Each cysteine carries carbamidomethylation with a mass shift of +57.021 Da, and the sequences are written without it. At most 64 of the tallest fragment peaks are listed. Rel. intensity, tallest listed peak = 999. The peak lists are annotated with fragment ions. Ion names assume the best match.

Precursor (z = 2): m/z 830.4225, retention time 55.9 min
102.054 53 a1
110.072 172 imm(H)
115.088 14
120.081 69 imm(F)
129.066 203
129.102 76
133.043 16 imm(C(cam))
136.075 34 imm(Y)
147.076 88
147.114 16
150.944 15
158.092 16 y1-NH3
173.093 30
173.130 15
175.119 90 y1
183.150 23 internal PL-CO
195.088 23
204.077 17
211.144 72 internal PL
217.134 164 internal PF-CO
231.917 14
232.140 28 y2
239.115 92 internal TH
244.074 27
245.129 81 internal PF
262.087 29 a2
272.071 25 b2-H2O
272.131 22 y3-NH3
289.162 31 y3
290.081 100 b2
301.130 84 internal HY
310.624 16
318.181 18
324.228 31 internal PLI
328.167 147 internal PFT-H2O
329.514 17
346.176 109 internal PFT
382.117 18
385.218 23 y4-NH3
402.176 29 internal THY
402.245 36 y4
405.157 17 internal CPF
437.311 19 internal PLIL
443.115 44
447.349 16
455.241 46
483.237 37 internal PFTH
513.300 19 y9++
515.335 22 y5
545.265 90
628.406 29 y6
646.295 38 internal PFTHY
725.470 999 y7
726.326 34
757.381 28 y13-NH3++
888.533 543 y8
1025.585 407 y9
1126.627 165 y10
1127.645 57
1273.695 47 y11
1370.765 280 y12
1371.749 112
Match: ECPFTHYPLILGGR
Confidence in the match: 0.99
Competing matches: none
Modified residues: only the fixed ones
Explained intensity: 81%
Bonds covered: 12 of 13
Measured neutral mass: 1658.830 Da
Order taken from the database: E1-C2

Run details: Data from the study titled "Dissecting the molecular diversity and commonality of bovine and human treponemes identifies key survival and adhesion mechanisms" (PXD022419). The peptides come from proteins digested with trypsin. The mass spectrometer was Q Exactive.